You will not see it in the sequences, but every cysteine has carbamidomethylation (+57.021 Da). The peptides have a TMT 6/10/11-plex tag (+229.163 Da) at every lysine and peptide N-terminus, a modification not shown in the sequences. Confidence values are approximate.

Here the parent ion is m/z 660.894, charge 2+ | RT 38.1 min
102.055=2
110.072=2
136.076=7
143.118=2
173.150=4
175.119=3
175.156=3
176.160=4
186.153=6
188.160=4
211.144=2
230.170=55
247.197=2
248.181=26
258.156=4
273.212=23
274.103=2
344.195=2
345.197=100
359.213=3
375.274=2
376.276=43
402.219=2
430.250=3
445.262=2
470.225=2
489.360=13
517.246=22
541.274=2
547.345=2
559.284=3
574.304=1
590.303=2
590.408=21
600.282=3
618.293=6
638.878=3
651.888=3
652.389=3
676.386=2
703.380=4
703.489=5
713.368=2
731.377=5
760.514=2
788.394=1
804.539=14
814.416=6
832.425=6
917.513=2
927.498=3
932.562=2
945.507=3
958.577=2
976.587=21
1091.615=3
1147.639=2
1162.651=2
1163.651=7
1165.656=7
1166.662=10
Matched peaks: 376.276 = y1 +K; 489.360 = y2 +L; 590.408 = y3 +T; 976.587 = y7; 345.197 = b1 +D; 731.377 = b5; 832.425 = b6 +T; 945.507 = b7 +L; 958.577 = y7-H2O; 713.368 = b5-H2O; 814.416 = b6-H2O; 927.498 = b7-H2O; 703.380 = a5; 917.513 = a7; 651.888 = p-H2O 2+; 274.103 = int(DAS); 230.170 = tag ion; 652.389 = p-H2O 2+ M+1
Candidate: DLDASTLK
Confidence: 95%
Other contenders: n/a
Molecular formula: C52[13C]8H103N11[15N]2O19 | Monoisotopic mass: 1319.7702 Da | Protein: E3 ubiquitin ligase TRIM40 (Trim40, Q3UWA4) | Protein's organism: Mus musculus | Residues the ladder does not order: L2-S5

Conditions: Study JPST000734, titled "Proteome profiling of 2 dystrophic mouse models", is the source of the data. organism=Mus musculus. Recorded for this sample: strain: C57BL/6 background; material: tibialis anterior muscle; health: mixed: healthy and Duchenne muscular dystrophy models; time: 80 weeks of age; multiplexed genotypes: wild type, mdx, mdx52 (3 mice each); fraction: IEF fraction 14. Enzyme used for proteolysis: trypsin. Acquisition details: instrument Q Exactive, fragmentation HCD.